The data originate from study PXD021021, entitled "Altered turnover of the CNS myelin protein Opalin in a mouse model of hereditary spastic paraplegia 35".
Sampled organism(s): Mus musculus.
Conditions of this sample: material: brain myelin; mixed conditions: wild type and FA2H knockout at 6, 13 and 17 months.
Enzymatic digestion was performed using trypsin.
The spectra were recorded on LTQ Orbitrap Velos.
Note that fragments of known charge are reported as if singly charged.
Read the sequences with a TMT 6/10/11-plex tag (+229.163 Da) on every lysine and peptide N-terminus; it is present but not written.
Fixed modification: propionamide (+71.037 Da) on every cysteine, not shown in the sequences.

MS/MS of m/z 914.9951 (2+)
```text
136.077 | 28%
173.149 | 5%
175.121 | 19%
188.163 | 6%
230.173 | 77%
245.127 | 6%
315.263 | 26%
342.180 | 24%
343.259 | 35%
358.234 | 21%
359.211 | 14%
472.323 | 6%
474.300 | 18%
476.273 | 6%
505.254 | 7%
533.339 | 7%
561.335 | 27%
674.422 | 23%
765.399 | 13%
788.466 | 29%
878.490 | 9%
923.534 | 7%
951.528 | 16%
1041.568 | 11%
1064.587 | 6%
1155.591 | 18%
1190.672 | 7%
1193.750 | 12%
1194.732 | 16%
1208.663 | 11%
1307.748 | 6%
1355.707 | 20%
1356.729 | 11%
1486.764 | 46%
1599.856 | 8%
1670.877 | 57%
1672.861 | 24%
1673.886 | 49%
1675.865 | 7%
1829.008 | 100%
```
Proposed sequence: LMSINYLGSVYPSR
Confidence: almost certain
Molecular formula: C80[13C]4H134N19[15N]O23S | Intensity explained: 72% | Cleavages seen: 11 of 13 | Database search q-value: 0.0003 | Protein's organism: Mus musculus | Precursor neutral mass: 1827.976 Da
Assignments: y1 at 175.121, y3 at 359.211, y7 at 765.399, y8 at 878.490, y9 at 1041.568, y10 at 1155.591, y12 at 1355.707, y13 at 1486.764, b1 at 343.259, b2 at 474.300, b3 at 561.335, b4 at 674.422, b5 at 788.466, b6 at 951.528, b9 at 1208.663, b10 at 1307.748, y2-NH3 at 245.127, y3-NH3 at 342.180, y4-NH3 at 505.254, b9-H2O at 1190.672, a1 at 315.263, a3 at 533.339, a6 at 923.534, prec at 1829.008, imm Y at 136.077, tag ion at 230.173